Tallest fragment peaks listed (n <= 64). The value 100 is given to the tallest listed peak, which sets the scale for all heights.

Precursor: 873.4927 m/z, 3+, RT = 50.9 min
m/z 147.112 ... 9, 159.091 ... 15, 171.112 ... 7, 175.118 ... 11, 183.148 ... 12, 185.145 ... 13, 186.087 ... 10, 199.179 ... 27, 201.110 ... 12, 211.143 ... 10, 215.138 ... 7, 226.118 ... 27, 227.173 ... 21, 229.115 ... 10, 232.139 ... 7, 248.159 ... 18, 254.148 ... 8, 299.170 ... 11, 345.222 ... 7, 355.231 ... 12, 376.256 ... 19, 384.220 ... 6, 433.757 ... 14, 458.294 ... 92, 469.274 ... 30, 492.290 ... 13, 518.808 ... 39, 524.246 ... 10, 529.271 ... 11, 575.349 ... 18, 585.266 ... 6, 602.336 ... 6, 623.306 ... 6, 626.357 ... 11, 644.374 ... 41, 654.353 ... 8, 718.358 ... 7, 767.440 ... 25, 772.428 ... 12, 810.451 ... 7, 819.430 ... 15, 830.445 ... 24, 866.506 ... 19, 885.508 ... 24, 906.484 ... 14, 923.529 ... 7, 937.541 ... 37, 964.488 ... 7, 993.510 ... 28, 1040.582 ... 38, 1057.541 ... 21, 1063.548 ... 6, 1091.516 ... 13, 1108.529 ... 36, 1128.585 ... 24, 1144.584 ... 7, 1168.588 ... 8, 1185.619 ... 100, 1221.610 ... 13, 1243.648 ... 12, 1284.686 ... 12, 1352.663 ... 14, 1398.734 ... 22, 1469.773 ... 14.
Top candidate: IIQGQNIVAVLANVGNEIQWPLTK 99%
Modifications: none
Monoisotopic mass: 2617.4592 Da
Mass error: -1.1 ppm
Share of listed intensity explained: 51%
Cleavages seen: 16 of 23
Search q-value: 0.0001
Measured neutral mass: 2617.456 Da
Peak assignments: 1185.619 is y10, 458.294 is y4, 644.374 is y5, 937.541 is b9, 199.179 is a2, 767.440 is b7, 885.508 is y7, 1398.734 is y12, 227.173 is b2, 866.506 is b8, 248.159 is y2, 159.091 is Imm-W, 1469.773 is y13, 355.231 is b3, 183.148 is int PL-CO, 772.428 is y6, 1284.686 is y11, 626.357 is y5-H2O, 299.170 is int IQG, 211.143 is int PL, 186.087 is int QG, 147.112 is y1, 1168.588 is y10-NH3, 654.353 is b6, 171.112 is int VA, 215.138 is int LT

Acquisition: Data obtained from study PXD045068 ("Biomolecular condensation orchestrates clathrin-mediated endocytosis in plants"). Biological source: Arabidopsis thaliana. The sample: strain: PSB-D; material: cell suspension culture. Cleavage enzyme: trypsin. Spectrometer: Q Exactive.